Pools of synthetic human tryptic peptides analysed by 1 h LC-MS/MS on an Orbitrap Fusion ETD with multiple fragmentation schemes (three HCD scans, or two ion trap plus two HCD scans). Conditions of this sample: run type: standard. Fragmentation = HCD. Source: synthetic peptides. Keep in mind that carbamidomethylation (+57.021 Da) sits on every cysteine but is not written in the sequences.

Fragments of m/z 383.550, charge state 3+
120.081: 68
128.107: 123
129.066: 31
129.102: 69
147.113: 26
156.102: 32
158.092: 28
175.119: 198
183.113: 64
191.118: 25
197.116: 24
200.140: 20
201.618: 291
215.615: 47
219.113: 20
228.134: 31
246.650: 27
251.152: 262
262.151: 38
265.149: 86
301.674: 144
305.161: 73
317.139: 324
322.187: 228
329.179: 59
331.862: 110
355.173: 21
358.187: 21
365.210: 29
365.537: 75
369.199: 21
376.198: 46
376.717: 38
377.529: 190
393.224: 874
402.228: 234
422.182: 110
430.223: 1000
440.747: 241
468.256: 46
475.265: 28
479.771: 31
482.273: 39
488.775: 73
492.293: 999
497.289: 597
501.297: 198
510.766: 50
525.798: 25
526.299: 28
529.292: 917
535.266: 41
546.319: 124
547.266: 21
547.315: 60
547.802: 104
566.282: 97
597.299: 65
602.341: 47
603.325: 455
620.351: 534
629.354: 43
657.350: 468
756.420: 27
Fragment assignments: 175.119 y1+, 322.187 y2+, 393.224 y3+, 197.116 y3++, 492.293 y4+, 246.650 y4++, 620.351 y5+, 317.139 b2+, 430.223 b3+, 215.615 b3++, 529.292 b4+, 265.149 b4++, 657.350 b5+, 329.179 b5++, 756.420 b6+, 158.092 y1-NH3+, 305.161 y2-NH3+, 376.198 y3-NH3+, 475.265 y4-NH3+, 603.325 y5-NH3+, 402.228 a3+, 501.297 a4+, 629.354 a5+, 191.118 internal-AF-CO, 200.140 internal-VQ-CO, 219.113 internal-AF, 228.134 internal-VQ, 120.081 Imm-F
Putative peptide: RCLVQVAFR
Confidence in the match: 99%
Close rivals: none close
Modified residues: only the fixed ones | Molecular formula: C50H85N17O12S | Measured neutral mass: 1147.628 Da